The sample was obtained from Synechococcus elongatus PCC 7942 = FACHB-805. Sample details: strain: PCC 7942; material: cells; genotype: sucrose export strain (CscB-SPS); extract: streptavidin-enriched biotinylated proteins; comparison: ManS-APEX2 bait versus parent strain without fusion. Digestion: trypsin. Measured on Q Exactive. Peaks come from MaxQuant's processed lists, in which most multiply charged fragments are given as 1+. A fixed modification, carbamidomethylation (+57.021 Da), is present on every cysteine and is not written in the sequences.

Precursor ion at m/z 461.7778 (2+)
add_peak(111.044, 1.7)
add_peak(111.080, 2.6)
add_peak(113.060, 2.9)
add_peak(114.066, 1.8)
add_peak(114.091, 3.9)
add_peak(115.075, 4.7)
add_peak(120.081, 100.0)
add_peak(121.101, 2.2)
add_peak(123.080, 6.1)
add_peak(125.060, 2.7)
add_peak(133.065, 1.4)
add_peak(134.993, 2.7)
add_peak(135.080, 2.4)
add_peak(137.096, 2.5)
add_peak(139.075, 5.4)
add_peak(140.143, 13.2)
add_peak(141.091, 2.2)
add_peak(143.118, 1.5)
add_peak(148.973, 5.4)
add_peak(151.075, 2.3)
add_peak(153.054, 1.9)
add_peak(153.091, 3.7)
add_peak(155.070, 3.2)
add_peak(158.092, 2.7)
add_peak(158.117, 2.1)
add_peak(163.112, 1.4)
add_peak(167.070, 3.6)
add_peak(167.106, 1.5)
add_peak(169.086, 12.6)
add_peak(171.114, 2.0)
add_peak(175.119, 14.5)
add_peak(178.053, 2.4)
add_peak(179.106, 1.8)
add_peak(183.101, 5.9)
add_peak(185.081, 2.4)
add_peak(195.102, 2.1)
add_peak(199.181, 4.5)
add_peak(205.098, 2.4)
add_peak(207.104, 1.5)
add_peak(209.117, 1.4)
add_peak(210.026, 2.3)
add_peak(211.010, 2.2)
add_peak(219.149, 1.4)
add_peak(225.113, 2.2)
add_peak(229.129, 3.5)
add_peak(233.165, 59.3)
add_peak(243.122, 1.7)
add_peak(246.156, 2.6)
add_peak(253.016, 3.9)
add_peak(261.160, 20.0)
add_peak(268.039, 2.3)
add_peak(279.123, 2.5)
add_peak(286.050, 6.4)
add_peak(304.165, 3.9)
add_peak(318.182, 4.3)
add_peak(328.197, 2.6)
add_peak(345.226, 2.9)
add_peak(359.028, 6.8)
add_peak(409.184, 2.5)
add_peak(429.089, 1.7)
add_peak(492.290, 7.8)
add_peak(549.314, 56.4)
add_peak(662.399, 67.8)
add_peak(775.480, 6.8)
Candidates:
1) FLIGFVAR (prob. 0.99)
PTMs: none | Bond coverage: 7 of 7 | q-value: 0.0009 | Residues whose order the peaks leave open: none
Interpreted peaks: imm F 120.08, int IG-CO 143.12, y1-NH3 158.09, int IG 171.11, y1 175.12, int GF 205.10, y2-NH3 229.13, a2 233.17, y2 246.16, b2 261.16, int GFV 304.17, int IGF 318.18, y3-NH3 328.20, y3 345.23, y4 492.29, y5 549.31, y6 662.40, y7 775.48